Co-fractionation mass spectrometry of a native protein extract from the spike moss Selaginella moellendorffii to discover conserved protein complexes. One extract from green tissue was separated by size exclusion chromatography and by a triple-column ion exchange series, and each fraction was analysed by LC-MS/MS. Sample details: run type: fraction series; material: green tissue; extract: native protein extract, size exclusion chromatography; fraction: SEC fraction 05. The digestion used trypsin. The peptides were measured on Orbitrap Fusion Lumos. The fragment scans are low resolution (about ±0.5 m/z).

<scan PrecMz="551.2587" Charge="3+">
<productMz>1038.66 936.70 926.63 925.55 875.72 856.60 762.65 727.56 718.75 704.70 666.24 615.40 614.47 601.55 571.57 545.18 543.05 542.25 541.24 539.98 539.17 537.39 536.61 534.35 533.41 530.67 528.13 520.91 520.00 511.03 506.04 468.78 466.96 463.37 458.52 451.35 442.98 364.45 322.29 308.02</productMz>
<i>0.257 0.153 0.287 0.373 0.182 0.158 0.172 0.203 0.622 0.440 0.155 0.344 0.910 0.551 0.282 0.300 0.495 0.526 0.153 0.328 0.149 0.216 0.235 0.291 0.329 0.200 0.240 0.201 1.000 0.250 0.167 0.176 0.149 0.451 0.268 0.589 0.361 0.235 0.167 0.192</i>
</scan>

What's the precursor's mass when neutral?
1650.754 Da, found by subtracting 1.00728 from the m/z and multiplying the difference by 3.

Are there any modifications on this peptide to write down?
Modifications to report: none.

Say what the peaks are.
{"y4 2+": 308.02, "y2": 322.29, "y5 2+": 364.45, "y3": 451.35, "b8 2+": 463.37, "b9-H2O 2+": 511.03, "b9 2+": 520.00, "b10 2+": 601.55, "y4": 614.47, "y4 iso1": 615.40, "b11 2+": 666.24, "y11 2+": 718.75, "y5": 727.56, "y6": 856.60, "b8": 925.55, "b9": 1038.66}

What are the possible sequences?
  DTDDHVLELYEFR (prob. 99%)

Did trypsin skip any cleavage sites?
Count: 0.

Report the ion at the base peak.
The peak at m/z 520.00 is the ion b9 2+, which here means the first 9 residues (DTDDHVLEL), charge 2+.